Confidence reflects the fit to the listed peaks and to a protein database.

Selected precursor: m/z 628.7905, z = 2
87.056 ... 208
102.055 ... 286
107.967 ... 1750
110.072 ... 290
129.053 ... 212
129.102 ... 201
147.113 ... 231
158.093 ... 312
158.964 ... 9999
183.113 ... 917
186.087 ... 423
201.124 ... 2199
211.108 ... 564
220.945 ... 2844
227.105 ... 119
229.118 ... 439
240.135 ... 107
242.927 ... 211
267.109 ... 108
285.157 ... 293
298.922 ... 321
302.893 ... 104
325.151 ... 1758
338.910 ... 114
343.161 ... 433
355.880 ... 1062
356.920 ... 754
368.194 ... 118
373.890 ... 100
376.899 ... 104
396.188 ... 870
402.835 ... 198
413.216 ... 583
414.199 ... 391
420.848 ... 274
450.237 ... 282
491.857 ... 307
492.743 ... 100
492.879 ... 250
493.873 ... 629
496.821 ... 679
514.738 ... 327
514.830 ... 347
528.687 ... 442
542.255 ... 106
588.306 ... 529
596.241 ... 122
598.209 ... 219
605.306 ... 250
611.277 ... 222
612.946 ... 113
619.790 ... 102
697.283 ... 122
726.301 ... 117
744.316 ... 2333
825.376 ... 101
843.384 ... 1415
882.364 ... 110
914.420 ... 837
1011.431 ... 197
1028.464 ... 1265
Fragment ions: 147.113 y1 +K; 413.216 y3 +HE; 542.255 y4 +E; 744.316 y6 +DS; 843.384 y7 +V; 914.420 y8 +A; 1028.464 y9 +N; 514.738 y9²⁺; 229.118 b2 +EV; 343.161 b3 +N; 414.199 b4 +A; 129.102 y1-H2O; 726.301 y6-H2O; 825.376 y7-H2O; 1011.431 y9-NH3; 211.108 b2-H2O; 325.151 b3-H2O; 396.188 b4-H2O; 102.055 a1; 201.124 a2; 619.790 precursor-H2O²⁺; 285.157 internal-VNA; 87.056 N immonium; 110.072 H immonium
Interpretation: EVNAVDSEHEK
How sure: 99%
Mods: none
Molecular formula: C51H81N15O22
Precursor error: -1.3 ppm
Bonds covered: 7 of 10
Measured neutral mass: 1255.566 Da

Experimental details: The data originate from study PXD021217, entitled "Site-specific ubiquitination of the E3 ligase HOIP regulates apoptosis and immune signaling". The biological source of the sample is Homo sapiens. Sample conditions: strain: HEK293T; material: cells; extract: GST-linear TUBE pulldown, in-gel tryptic digest. Proteins were cut into peptides with trypsin. Instrument used: Q Exactive. Fragmentation used: HCD.